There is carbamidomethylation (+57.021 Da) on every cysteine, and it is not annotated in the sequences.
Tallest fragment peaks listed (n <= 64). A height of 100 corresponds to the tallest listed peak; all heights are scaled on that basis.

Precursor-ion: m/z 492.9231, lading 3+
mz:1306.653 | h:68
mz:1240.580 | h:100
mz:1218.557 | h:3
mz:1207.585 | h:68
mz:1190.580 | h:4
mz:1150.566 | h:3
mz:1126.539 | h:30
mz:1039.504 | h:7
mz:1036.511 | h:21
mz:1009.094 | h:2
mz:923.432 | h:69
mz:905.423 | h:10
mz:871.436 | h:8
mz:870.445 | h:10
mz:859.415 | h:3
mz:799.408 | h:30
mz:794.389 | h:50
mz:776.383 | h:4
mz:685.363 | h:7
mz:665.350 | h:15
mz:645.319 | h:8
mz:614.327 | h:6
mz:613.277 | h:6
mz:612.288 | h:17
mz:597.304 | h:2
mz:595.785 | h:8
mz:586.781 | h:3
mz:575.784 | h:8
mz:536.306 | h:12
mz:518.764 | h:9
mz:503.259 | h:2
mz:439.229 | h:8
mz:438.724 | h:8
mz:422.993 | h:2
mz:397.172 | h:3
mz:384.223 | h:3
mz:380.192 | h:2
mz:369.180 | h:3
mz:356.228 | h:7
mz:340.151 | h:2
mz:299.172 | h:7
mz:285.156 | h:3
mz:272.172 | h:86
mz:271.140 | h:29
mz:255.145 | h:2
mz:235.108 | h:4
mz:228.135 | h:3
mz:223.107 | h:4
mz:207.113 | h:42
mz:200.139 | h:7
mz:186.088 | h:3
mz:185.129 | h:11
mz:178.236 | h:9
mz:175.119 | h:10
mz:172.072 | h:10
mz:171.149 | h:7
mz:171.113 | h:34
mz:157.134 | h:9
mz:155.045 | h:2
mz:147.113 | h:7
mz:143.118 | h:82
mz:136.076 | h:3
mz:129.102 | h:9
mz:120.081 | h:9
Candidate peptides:
1) AVVGNLEEESSSKK [very high]
Modifications: none
Molecular formula: C61H105N17O25
Monoisotopic mass: 1475.7468 Da
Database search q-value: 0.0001
Species: Trichoplusia ni
Observed mass: 1475.747 Da
Order not shown by the fragments: A1-V2, S10-K13
Marked peaks: 143.12: a2, 923.43: y8, 1306.65: y12, 1207.59: y11, 794.39: y7, 171.11: b2, 271.14: int VGN, 1036.51: y9, 665.35: y6, 536.31: y5, 172.07: int GN, 905.42: y8-H2O, 518.76: y9++, 129.10: y1-H2O, 645.32: y12-NH3++, 575.78: y10++, 595.79: y11-NH3++, 200.14: int NL-CO, 147.11: y1, 776.38: y7-H2O, 285.16: int GNL, 228.14: int NL, 1150.57: y10, 384.22: int VGNL

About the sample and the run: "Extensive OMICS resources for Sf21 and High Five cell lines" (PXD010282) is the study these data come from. The study's record names Spodoptera frugiperda and Trichoplusia ni. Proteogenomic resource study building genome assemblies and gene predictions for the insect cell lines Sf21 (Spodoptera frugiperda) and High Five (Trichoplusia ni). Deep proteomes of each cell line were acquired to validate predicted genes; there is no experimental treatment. Enzyme used for proteolysis: trypsin. Charge deconvolution was applied to those fragments whose charge was readable.